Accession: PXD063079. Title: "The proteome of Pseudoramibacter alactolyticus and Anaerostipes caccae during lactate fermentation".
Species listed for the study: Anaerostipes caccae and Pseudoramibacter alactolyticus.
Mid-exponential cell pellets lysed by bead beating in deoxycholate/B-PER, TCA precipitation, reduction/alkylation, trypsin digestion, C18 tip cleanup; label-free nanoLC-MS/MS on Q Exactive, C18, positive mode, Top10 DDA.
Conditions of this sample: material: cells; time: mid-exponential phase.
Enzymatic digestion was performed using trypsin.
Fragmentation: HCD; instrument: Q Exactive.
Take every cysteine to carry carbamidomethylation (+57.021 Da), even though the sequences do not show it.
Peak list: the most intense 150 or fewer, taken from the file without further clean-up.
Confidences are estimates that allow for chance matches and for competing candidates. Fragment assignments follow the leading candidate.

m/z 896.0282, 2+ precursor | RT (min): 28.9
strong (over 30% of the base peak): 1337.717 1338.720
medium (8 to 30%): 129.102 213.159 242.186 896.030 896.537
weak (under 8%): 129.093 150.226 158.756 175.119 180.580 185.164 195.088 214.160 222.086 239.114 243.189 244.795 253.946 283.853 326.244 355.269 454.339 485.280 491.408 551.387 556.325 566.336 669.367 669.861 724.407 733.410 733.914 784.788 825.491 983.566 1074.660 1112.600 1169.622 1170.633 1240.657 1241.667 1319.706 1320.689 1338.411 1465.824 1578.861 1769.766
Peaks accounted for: 175.12 -> y1, 485.28 -> y5, 556.33 -> y6, 825.49 -> y9, 983.57 -> y11, 1112.60 -> y12, 1169.62 -> y13, 1240.66 -> y14, 1337.72 -> y15, 669.37 -> y15^2+, 1465.82 -> y16, 733.41 -> y16^2+, 213.16 -> b2, 326.24 -> b3, 454.34 -> b4, 551.39 -> b5, 1319.71 -> y15-18, 1320.69 -> y15-17, 724.41 -> y16-18^2+, 185.16 -> a2, 896.03 -> p^2+, 242.19 -> internal LK, 355.27 -> internal LLK, 214.16 -> b2 M+1, 243.19 -> internal LK M+1, 733.91 -> y16^2+ M+1, 896.54 -> p^2+ M+1, 1170.63 -> y13 M+1, 1241.67 -> y14 M+1, 1338.72 -> y15 M+1
Best match: VLLKPAGEGTGVIAGGPVR (0.99)
Elemental formula: C80H139N23O23
Monoisotopic mass: 1790.0414 Da
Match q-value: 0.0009
Protein: Small ribosomal subunit protein uS5 (rpsE, E6MHK9)
Observed mass: 1790.042 Da
Stretches of unproven order: V1-L2, G9-T10, G11-I13, G15-V18